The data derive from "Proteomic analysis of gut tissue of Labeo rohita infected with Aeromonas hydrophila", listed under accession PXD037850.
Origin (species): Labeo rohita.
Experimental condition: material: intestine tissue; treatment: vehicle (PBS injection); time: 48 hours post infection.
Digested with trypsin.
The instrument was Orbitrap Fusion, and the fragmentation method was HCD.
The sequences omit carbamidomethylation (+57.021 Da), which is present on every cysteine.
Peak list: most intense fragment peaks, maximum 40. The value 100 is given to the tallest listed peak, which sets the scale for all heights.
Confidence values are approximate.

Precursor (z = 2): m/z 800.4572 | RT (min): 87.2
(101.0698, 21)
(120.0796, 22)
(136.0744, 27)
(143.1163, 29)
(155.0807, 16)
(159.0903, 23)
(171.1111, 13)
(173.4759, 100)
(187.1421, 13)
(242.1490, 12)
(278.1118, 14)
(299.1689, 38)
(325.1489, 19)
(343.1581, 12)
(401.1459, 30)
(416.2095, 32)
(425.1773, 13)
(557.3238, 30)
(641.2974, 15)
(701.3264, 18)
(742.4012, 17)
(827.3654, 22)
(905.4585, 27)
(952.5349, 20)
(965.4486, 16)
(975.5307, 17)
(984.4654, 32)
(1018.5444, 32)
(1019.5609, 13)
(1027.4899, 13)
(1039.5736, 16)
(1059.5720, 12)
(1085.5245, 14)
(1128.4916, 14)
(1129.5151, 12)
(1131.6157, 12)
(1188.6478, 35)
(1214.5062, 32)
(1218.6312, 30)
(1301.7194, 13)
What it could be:
1. GLQLGLLYNAPEALK (confidence 99%)
PTMs: none | Molecular formula: C74H122N18O21 | Calculated mass: 1598.9032 Da | Error: -2.1 ppm | Explained intensity: 30% | Backbone bonds with an ion: 7 of 14 | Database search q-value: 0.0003 | Source protein: Enoyl-CoA delta isomerase 1, mitochondrial (ROHU_005693, A0A498MX93) | Residues: 151-165 | Precursor neutral mass: 1598.900 Da | Order not shown by the fragments: G1-L2, G5-L6, N9-A10, P11-K15
Matched peaks: 101.0698 imm Q, 136.0744 imm Y, 143.1163 a2, 171.1111 b2, 299.1689 b3, 557.3238 y5, 742.4012 y7, 905.4585 y8, 1018.5444 y9, 1188.6478 y11